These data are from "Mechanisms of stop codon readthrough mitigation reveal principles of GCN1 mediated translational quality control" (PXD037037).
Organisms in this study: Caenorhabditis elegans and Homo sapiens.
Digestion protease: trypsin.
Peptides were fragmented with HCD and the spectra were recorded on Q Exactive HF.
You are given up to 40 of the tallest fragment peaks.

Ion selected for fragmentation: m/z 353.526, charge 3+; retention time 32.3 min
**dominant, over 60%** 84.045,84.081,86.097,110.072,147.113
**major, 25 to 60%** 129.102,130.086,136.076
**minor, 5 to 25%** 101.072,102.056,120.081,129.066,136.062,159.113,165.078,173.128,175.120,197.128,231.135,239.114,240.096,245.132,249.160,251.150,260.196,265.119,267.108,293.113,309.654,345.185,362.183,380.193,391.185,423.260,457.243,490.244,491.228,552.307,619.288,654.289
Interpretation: QQLHEYIK (99%)
Theoretical neutral mass: 1057.5556 Da | Explained intensity: 85% | Bond coverage: 5 of 7 | Taxon: Caenorhabditis elegans | Measured neutral mass: 1057.556 Da | Residues whose order the peaks leave open: Q1-L3
Peak assignments: 84.045 imm E-H2O | 84.081 imm K-NH3 | 86.097 imm L/I | 101.072 a1 | 102.056 imm E | 110.072 imm H | 129.102 y1-H2O | 130.086 y1-NH3 | 136.076 imm Y | 147.113 y1 | 239.114 b2-H2O | 240.096 b2-NH3 | 245.132 b4-H2O++ | 251.150 int. LH | 260.196 y2 | 265.119 int. EY-CO | 267.108 int. HE | 293.113 int. EY | 309.654 b5-H2O++ | 345.185 y5++ | 362.183 int. LHE-H2O | 380.193 int. LHE | 391.185 b6-H2O++ | 423.260 y3 | 457.243 y7-NH3++ | 490.244 b4-NH3 | 552.307 y4 | 619.288 b5-NH3